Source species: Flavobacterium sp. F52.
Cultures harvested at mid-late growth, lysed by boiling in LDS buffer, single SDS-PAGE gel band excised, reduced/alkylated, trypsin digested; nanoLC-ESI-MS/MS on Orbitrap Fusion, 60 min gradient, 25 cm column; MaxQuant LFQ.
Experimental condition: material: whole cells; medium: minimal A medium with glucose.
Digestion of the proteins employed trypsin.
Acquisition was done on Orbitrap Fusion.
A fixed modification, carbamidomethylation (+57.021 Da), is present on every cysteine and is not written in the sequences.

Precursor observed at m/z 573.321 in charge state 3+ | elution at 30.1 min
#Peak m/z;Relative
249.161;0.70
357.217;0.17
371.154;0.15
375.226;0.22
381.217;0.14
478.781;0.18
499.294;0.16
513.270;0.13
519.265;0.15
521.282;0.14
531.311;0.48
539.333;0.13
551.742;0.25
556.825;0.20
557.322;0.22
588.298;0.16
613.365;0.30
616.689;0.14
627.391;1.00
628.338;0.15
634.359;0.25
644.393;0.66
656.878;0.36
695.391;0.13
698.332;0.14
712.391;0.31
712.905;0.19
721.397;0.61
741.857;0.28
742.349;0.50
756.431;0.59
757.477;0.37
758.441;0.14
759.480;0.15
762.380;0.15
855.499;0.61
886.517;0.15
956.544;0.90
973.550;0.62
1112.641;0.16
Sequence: YIESLGVTVEPNLRK
How sure: 99%
Calculated mass: 1716.9410 Da
Share of listed intensity explained: 51%
Cleavages seen: 8 of 14
Precursor neutral mass: 1716.941 Da
Order not shown by the fragments: Y1-I2, G6-V7, P11-K15
What each peak is: 249.161 (a2), 478.781 (y8^2), 556.825 (y10^2), 557.322 (y10^2 13C), 588.298 (b5-18), 613.365 (y11^2), 627.391 (y5), 656.878 (y12^2), 712.391 (y13-18^2), 721.397 (y13^2), 756.431 (y6), 855.499 (y7), 956.544 (y8), 1112.641 (y10)